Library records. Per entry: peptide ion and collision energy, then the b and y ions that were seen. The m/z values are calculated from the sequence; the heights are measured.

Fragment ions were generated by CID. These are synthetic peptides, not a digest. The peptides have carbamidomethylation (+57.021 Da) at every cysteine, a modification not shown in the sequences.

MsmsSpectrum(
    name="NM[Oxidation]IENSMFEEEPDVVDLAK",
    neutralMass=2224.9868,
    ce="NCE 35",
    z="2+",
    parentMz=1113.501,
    peaks=[
    (331.234,2,"y_3"),
    (375.170,5,"b_3"),
    (446.261,14,"y_4"),
    (493.264,1,"y_9^2"),
    (504.212,8,"b_4"),
    (545.329,13,"y_5"),
    (618.255,5,"b_5"),
    (622.306,1,"y_11^2"),
    (644.398,11,"y_6"),
    (705.287,8,"b_6"),
    (759.425,3,"y_7"),
    (761.361,1,"y_13^2"),
    (804.877,1,"y_14^2"),
    (836.328,8,"b_7"),
    (856.477,100,"y_8"),
    (861.898,1,"y_15^2"),
    (926.419,1,"y_16^2"),
    (982.961,5,"y_17^2"),
    (983.396,11,"b_8"),
    (985.520,50,"y_9"),
    (1056.479,3,"y_18^2"),
    (1241.481,15,"b_10"),
    (1243.605,48,"y_11"),
    (1370.524,34,"b_11"),
    (1390.674,52,"y_12"),
    (1467.577,1,"b_12"),
    (1521.714,20,"y_13"),
    (1582.604,2,"b_13"),
    (1608.746,14,"y_14"),
    (1681.672,7,"b_14"),
    (1722.789,14,"y_15"),
    (1780.740,7,"b_15"),
    (1851.832,9,"y_16"),
    (1895.767,4,"b_16"),
    (1964.916,4,"y_17")
]
)

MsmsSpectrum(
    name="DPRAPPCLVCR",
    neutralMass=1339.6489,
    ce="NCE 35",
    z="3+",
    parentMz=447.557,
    peaks=[
    (168.078,1,"y_2^2"),
    (175.119,3,"y_1"),
    (185.098,4,"b_3^2"),
    (213.087,2,"b_2"),
    (217.613,6,"y_3^2"),
    (220.616,1,"b_4^2"),
    (269.143,12,"b_5^2"),
    (274.155,11,"y_4^2"),
    (317.669,17,"b_6^2"),
    (335.150,27,"y_2"),
    (354.170,1,"y_5^2"),
    (369.188,2,"b_3"),
    (397.684,100,"b_7^2"),
    (402.696,6,"y_6^2"),
    (434.218,81,"y_3"),
    (440.225,18,"b_4"),
    (451.223,1,"y_7^2"),
    (454.226,17,"b_8^2"),
    (486.741,5,"y_8^2"),
    (503.761,23,"b_9^2"),
    (537.278,5,"b_5"),
    (547.302,81,"y_4"),
    (564.792,2,"y_9^2"),
    (583.776,10,"b_10^2"),
    (613.318,2,"y_10^2"),
    (634.331,1,"b_6"),
    (707.333,11,"y_5"),
    (794.361,12,"b_7"),
    (804.385,5,"y_6"),
    (901.438,1,"y_7"),
    (907.445,3,"b_8"),
    (1006.514,1,"b_9")
]
)

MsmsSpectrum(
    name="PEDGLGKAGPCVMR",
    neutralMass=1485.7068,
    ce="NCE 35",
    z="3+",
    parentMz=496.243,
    peaks=[
    (153.583,1,"y_2^2"),
    (175.119,2,"y_1"),
    (203.118,1,"y_3^2"),
    (227.103,10,"b_2"),
    (283.133,1,"y_4^2"),
    (306.159,1,"y_2"),
    (331.659,7,"y_5^2"),
    (342.130,6,"b_3"),
    (349.179,1,"b_7^2"),
    (360.170,4,"y_6^2"),
    (384.698,2,"b_8^2"),
    (395.689,5,"y_7^2"),
    (399.151,3,"b_4"),
    (405.228,3,"y_3"),
    (413.209,2,"b_9^2"),
    (459.736,4,"y_8^2"),
    (461.735,1,"b_10^2"),
    (488.247,16,"y_9^2"),
    (512.235,2,"b_5"),
    (544.789,5,"y_10^2"),
    (565.258,2,"y_4"),
    (569.257,1,"b_6"),
    (573.300,25,"y_11^2"),
    (591.285,2,"b_12^2"),
    (630.813,100,"y_12^2"),
    (656.805,2,"b_13^2"),
    (662.311,6,"y_5"),
    (695.334,30,"y_13^2"),
    (697.352,4,"b_7"),
    (719.333,9,"y_6"),
    (768.389,1,"b_8"),
    (790.370,8,"y_7"),
    (825.410,1,"b_9"),
    (918.465,1,"y_8"),
    (922.463,1,"b_10"),
    (975.486,1,"y_9"),
    (1082.494,1,"b_11"),
    (1088.570,1,"y_10"),
    (1145.592,1,"y_11"),
    (1181.562,1,"b_12")
]
)

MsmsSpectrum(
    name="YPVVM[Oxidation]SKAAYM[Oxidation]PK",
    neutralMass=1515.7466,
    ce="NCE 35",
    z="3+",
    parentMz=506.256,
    peaks=[
    (147.113,2,"y_1"),
    (196.104,1,"y_3^2"),
    (244.166,3,"y_2"),
    (261.123,9,"b_2"),
    (277.636,1,"y_4^2"),
    (313.154,1,"y_5^2"),
    (348.673,2,"y_6^2"),
    (360.192,2,"b_3"),
    (391.201,1,"y_3"),
    (411.215,2,"b_7^2"),
    (412.720,2,"y_7^2"),
    (446.733,2,"b_8^2"),
    (456.236,2,"y_8^2"),
    (459.260,2,"b_4"),
    (482.252,3,"b_9^2"),
    (529.754,7,"y_9^2"),
    (554.264,6,"y_4"),
    (563.784,1,"b_10^2"),
    (579.288,24,"y_10^2"),
    (606.296,1,"b_5"),
    (625.301,5,"y_5"),
    (628.823,82,"y_11^2"),
    (637.301,2,"b_11^2"),
    (677.349,100,"y_12^2"),
    (693.328,2,"b_6"),
    (696.339,9,"y_6"),
    (821.423,3,"b_7"),
    (824.433,1,"y_7"),
    (892.460,1,"b_8"),
    (911.466,1,"y_8"),
    (963.497,1,"b_9"),
    (1058.501,1,"y_9"),
    (1126.560,1,"b_10"),
    (1157.569,1,"y_10")
]
)

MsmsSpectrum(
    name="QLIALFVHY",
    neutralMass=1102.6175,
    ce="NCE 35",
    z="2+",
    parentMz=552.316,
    peaks=[
    (182.081,8,"y_1"),
    (242.150,9,"b_2"),
    (283.142,1,"y_4^2"),
    (319.140,10,"y_2"),
    (355.234,9,"b_3"),
    (418.208,21,"y_3"),
    (426.271,8,"b_4"),
    (431.745,11,"y_7^2"),
    (461.779,21,"b_8^2"),
    (488.287,1,"y_8^2"),
    (539.355,9,"b_5"),
    (565.277,100,"y_4"),
    (678.361,24,"y_5"),
    (686.424,2,"b_6"),
    (749.398,28,"y_6"),
    (785.492,1,"b_7"),
    (862.482,22,"y_7"),
    (922.551,12,"b_8"),
    (975.566,1,"y_8")
]
)

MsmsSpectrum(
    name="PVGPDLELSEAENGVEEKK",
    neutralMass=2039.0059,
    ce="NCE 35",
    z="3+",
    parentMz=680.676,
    peaks=[
    (197.128,1,"b_2"),
    (254.150,1,"b_3"),
    (275.208,1,"y_2"),
    (345.195,1,"y_6^2"),
    (351.203,1,"b_4"),
    (402.217,1,"y_7^2"),
    (404.250,1,"y_3"),
    (466.230,2,"b_5"),
    (502.256,2,"y_9^2"),
    (533.293,2,"y_4"),
    (579.314,1,"b_6"),
    (610.294,1,"y_11^2"),
    (632.361,1,"y_5"),
    (666.836,2,"y_12^2"),
    (689.383,1,"y_6"),
    (708.356,2,"b_7"),
    (731.357,2,"y_13^2"),
    (787.899,4,"y_14^2"),
    (803.426,3,"y_7"),
    (821.440,2,"b_8"),
    (845.413,2,"y_15^2"),
    (893.939,9,"y_16^2"),
    (908.472,1,"b_9"),
    (922.450,100,"y_17^2"),
    (932.468,2,"y_8"),
    (947.457,1,"b_18^2"),
    (971.984,13,"y_18^2"),
    (1003.505,2,"y_9"),
    (1037.515,2,"b_10"),
    (1108.552,1,"b_11"),
    (1132.548,1,"y_10"),
    (1219.580,2,"y_11"),
    (1237.595,1,"b_12"),
    (1332.664,1,"y_12"),
    (1351.638,1,"b_13"),
    (1408.659,1,"b_14"),
    (1461.707,1,"y_13"),
    (1574.791,1,"y_14"),
    (1636.770,1,"b_16"),
    (1689.818,1,"y_15"),
    (1765.813,1,"b_17")
]
)

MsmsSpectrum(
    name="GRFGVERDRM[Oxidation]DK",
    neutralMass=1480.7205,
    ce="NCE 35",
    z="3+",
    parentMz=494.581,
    peaks=[
    (147.113,1,"y_1"),
    (181.103,1,"b_3^2"),
    (205.091,1,"y_3^2"),
    (214.130,3,"b_2"),
    (259.148,1,"b_5^2"),
    (262.140,1,"y_2"),
    (283.142,1,"y_4^2"),
    (323.669,1,"b_6^2"),
    (340.655,2,"y_5^2"),
    (361.198,1,"b_3"),
    (401.720,19,"b_7^2"),
    (409.175,6,"y_3"),
    (418.220,1,"b_4"),
    (418.706,32,"y_6^2"),
    (459.233,84,"b_8^2"),
    (483.227,100,"y_7^2"),
    (517.288,5,"b_5"),
    (532.761,1,"y_8^2"),
    (537.284,8,"b_9^2"),
    (561.272,7,"y_9^2"),
    (565.276,13,"y_4"),
    (634.806,16,"y_10^2"),
    (646.331,18,"b_6"),
    (668.315,9,"b_11^2"),
    (680.303,2,"y_5"),
    (712.857,1,"y_11^2"),
    (802.432,1,"b_7"),
    (917.459,1,"b_8")
]
)

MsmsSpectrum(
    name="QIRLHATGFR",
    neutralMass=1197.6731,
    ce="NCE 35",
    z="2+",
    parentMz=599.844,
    peaks=[
    (175.119,21,"y_1"),
    (242.150,7,"b_2"),
    (276.150,3,"y_5^2"),
    (322.187,9,"y_2"),
    (344.680,12,"y_6^2"),
    (360.219,7,"b_6^2"),
    (379.209,23,"y_3"),
    (398.251,38,"b_3"),
    (401.222,15,"y_7^2"),
    (439.254,13,"b_8^2"),
    (479.272,32,"y_8^2"),
    (480.257,41,"y_4"),
    (511.335,35,"b_4"),
    (512.788,30,"b_9^2"),
    (535.815,47,"y_9^2"),
    (551.294,81,"y_5"),
    (648.394,27,"b_5"),
    (688.353,79,"y_6"),
    (719.431,33,"b_6"),
    (801.437,100,"y_7"),
    (820.479,14,"b_7"),
    (877.500,16,"b_8"),
    (957.538,4,"y_8"),
    (1024.569,73,"b_9"),
    (1070.622,11,"y_9")
]
)

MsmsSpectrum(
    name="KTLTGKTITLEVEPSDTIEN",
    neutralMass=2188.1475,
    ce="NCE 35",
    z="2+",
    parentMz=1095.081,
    peaks=[
    (343.234,1,"b_3"),
    (375.187,1,"y_3"),
    (444.282,1,"b_4"),
    (476.235,2,"y_4"),
    (501.303,1,"b_5"),
    (529.334,1,"b_10^2"),
    (591.262,1,"y_5"),
    (629.398,7,"b_6"),
    (643.390,13,"b_12^2"),
    (678.294,1,"y_6"),
    (707.911,1,"b_13^2"),
    (730.446,2,"b_7"),
    (756.438,1,"b_14^2"),
    (775.347,57,"y_7"),
    (799.954,2,"b_15^2"),
    (843.530,19,"b_8"),
    (857.467,12,"b_16^2"),
    (873.444,1,"y_16^2"),
    (904.389,18,"y_8"),
    (907.991,9,"b_17^2"),
    (923.968,1,"y_17^2"),
    (944.578,11,"b_9"),
    (964.533,25,"b_18^2"),
    (980.510,1,"y_18^2"),
    (1003.458,8,"y_9"),
    (1029.054,48,"b_19^2"),
    (1031.034,2,"y_19^2"),
    (1057.662,41,"b_10"),
    (1132.500,8,"y_10"),
    (1186.704,27,"b_11"),
    (1245.584,5,"y_11"),
    (1285.773,54,"b_12"),
    (1346.632,8,"y_12"),
    (1414.815,100,"b_13"),
    (1459.716,2,"y_13"),
    (1511.868,2,"b_14"),
    (1560.764,1,"y_14"),
    (1598.900,2,"b_15"),
    (1688.859,1,"y_15"),
    (1713.927,9,"b_16"),
    (1745.880,2,"y_16"),
    (1814.975,1,"b_17"),
    (1846.928,1,"y_17"),
    (1928.059,1,"b_18"),
    (1960.012,1,"y_18")
]
)

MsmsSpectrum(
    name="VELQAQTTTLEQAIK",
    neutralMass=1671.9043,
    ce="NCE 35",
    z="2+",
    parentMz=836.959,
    peaks=[
    (260.197,4,"y_2"),
    (331.234,9,"y_3"),
    (342.202,8,"b_3"),
    (452.261,2,"y_8^2"),
    (459.293,21,"y_4"),
    (470.261,14,"b_4"),
    (541.298,23,"b_5"),
    (566.814,1,"y_10^2"),
    (588.335,51,"y_5"),
    (602.333,1,"y_11^2"),
    (666.362,12,"y_12^2"),
    (669.357,24,"b_6"),
    (701.419,28,"y_6"),
    (722.904,74,"y_13^2"),
    (770.404,18,"b_7"),
    (787.425,2,"y_14^2"),
    (802.467,45,"y_7"),
    (871.452,6,"b_8"),
    (903.515,65,"y_8"),
    (972.500,6,"b_9"),
    (1004.562,100,"y_9"),
    (1085.584,13,"b_10"),
    (1132.621,75,"y_10"),
    (1203.658,92,"y_11"),
    (1214.626,13,"b_11"),
    (1331.717,15,"y_12"),
    (1342.685,7,"b_12"),
    (1413.722,8,"b_13"),
    (1444.801,4,"y_13"),
    (1526.806,16,"b_14")
]
)

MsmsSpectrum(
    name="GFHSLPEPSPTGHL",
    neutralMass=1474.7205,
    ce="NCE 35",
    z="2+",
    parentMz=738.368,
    peaks=[
    (269.161,1,"y_2"),
    (326.182,1,"y_3"),
    (342.156,5,"b_3"),
    (419.209,1,"y_8^2"),
    (429.188,7,"b_4"),
    (467.735,1,"y_9^2"),
    (524.277,43,"y_10^2"),
    (524.283,43,"y_5"),
    (525.256,5,"b_10^2"),
    (542.272,28,"b_5"),
    (575.780,1,"b_11^2"),
    (611.315,1,"y_6"),
    (636.323,18,"y_12^2"),
    (639.325,1,"b_6"),
    (672.820,10,"b_13^2"),
    (708.367,17,"y_7"),
    (709.857,4,"y_13^2"),
    (768.367,7,"b_7"),
    (837.410,1,"y_8"),
    (865.420,1,"b_8"),
    (934.463,100,"y_9"),
    (952.452,4,"b_9"),
    (1047.547,8,"y_10"),
    (1049.505,1,"b_10"),
    (1134.579,11,"y_11"),
    (1150.553,1,"b_11"),
    (1207.574,1,"b_12")
]
)

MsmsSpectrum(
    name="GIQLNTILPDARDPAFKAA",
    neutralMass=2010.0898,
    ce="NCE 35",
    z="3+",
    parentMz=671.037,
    peaks=[
    (254.150,1,"y_5^2"),
    (289.187,1,"y_3"),
    (299.171,22,"b_3"),
    (302.676,1,"y_6^2"),
    (360.190,1,"y_7^2"),
    (412.255,12,"b_4"),
    (436.255,1,"y_4"),
    (438.240,1,"y_8^2"),
    (473.759,24,"y_9^2"),
    (507.293,1,"y_5"),
    (526.298,6,"b_5"),
    (531.272,1,"y_10^2"),
    (579.799,58,"y_11^2"),
    (604.345,10,"y_6"),
    (627.346,10,"b_6"),
    (636.341,38,"y_12^2"),
    (646.870,1,"b_12^2"),
    (692.883,25,"y_13^2"),
    (704.383,2,"b_13^2"),
    (719.372,1,"y_7"),
    (740.430,7,"b_7"),
    (743.407,25,"y_14^2"),
    (752.910,1,"b_14^2"),
    (800.428,87,"y_15^2"),
    (853.514,17,"b_8"),
    (856.970,100,"y_16^2"),
    (861.962,2,"b_16^2"),
    (875.473,1,"y_8"),
    (920.999,68,"y_17^2"),
    (926.010,5,"b_17^2"),
    (946.510,1,"y_9"),
    (950.567,1,"b_9"),
    (961.528,2,"b_18^2"),
    (977.541,1,"y_18^2"),
    (1061.537,1,"y_10"),
    (1065.594,1,"b_10"),
    (1136.631,1,"b_11"),
    (1158.590,1,"y_11"),
    (1271.674,1,"y_12"),
    (1384.758,1,"y_13"),
    (1407.759,1,"b_13")
]
)

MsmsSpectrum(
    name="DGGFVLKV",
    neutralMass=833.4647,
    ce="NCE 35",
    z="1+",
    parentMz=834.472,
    peaks=[
    (246.181,7,"y_2"),
    (359.265,39,"y_3"),
    (377.146,26,"b_4"),
    (458.334,40,"y_4"),
    (476.214,87,"b_5"),
    (589.298,80,"b_6"),
    (605.402,3,"y_5"),
    (662.424,8,"y_6"),
    (717.393,29,"b_7"),
    (719.445,100,"y_7")
]
)